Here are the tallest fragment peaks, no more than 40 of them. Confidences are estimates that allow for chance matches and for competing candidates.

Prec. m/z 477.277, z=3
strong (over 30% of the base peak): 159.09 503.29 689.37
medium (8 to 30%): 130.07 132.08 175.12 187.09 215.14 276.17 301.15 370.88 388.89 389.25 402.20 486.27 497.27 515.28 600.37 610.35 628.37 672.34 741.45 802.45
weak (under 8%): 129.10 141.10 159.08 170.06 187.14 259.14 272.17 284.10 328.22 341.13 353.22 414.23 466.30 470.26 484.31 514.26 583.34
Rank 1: [Carbamidomethyl]-DKTLIIWNLTR
Match probability: 0.65
Competing matches: DK[Carbamidomethyl]TLIIWNLTR, probability 0.05
Positional isomers that this scan does not fully resolve.
Assigned peaks (first sequence): 159.09 = immonium W; 175.12 = y1; 187.14 = internal-TL-28; 215.14 = internal-TL; 259.14 = y2-17; 276.17 = y2; 301.15 = b2; 328.22 = internal-TLI; 389.25 = y3; 402.20 = b3; 486.27 = y4-17; 497.27 = b4-18; 503.29 = y4; 515.28 = b4; 600.37 = a5; 610.35 = b5-18; 628.37 = b5; 672.34 = y5-17; 689.37 = y5; 741.45 = b6; 802.45 = y6

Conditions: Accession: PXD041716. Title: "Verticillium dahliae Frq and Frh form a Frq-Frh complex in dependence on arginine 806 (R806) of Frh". Sample source (organism): Verticillium dahliae JR2. Sample conditions: strain: JR2; material: mycelium; medium: simulated xylem medium; time: 2 days; extract: GFP pull-down eluate. Digest: trypsin. Instrument used: Q Exactive HF. The software merged each recognised isotope cluster into one peak at charge 1.